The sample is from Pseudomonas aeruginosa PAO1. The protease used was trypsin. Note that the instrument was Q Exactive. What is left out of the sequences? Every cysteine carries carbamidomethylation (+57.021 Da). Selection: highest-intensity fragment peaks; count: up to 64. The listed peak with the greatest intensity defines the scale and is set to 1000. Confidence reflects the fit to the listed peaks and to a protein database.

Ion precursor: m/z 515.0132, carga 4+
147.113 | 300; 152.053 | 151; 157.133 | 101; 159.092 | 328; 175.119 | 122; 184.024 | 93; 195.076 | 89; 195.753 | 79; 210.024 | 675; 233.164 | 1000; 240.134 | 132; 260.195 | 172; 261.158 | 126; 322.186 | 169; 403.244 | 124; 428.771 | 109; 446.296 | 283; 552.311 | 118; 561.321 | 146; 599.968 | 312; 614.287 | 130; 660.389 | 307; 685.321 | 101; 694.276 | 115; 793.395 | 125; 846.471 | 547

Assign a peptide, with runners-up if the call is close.
LFPNHETDEKWVDSVLK [very strong]

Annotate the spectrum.
147.113 -> y1; 260.195 -> y2; 446.296 -> y4; 561.321 -> y5; 660.389 -> y6; 846.471 -> y7; 552.311 -> y9++; 793.395 -> y13++; 261.158 -> b2; 322.186 -> y6-NH3++; 233.164 -> a2; 694.276 -> internal PNHETD; 159.092 -> imm(W)

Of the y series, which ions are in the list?
y1, y2, y4, y5, y6, y7, y9 and y13.

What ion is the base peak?
What appears at m/z 233.164 is a2, namely the first 2 residues (LF), charge 1+, minus CO.